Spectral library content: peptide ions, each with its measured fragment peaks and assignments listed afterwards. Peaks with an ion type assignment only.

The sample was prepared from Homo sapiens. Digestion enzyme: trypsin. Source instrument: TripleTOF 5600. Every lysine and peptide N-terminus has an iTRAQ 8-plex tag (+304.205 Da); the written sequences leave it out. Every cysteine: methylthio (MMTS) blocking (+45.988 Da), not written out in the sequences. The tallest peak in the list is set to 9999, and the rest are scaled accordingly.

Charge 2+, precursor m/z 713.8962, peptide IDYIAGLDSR
> 136.077: 984 imm. Y
> 175.121: 1154 y1
> 245.128: 925 y2-NH3
> 262.153: 9999 y2
> 360.153: 557 y3-NH3
> 390.303: 553 a1
> 418.297: 3032 b1
> 533.322: 4276 b2
> 547.275: 449 y5
> 618.323: 633 y6
> 668.386: 430 a3
> 696.391: 1353 b3
> 704.889: 369 precursor-H2O 2+
> 731.403: 554 y7
> 809.477: 655 b4
> 880.524: 369 b5
> 894.476: 2340 y8
> 937.533: 369 b6
> 1009.497: 1670 y9
> 1165.633: 1532 b8
ID confidence: 0.99

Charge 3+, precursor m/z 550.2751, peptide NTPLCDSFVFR
> 305.209: 3462 whole tag
> 322.185: 1922 y2
> 419.253: 7695 b1
> 492.311: 3535 a2
> 502.286: 5043 b2-H2O
> 520.299: 9999 b2
> 568.333: 2773 y4
> 655.354: 5385 y5
> 770.385: 4231 y6
> 919.365: 4089 y7
> 1032.448: 1153 y8
ID confidence: 0.99

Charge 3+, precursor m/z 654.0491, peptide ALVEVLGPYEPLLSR
> 136.074: 3043 imm. Y
> 158.090: 1902 y1-NH3
> 175.117: 1923 y1
> 376.247: 8143 b1
> 489.337: 7604 b2
> 560.405: 1901 a3
> 585.372: 8384 y5
> 714.426: 1901 y6
> 717.445: 9999 b4
> 816.519: 4579 b5
> 974.543: 4299 y8
ID confidence: 0.99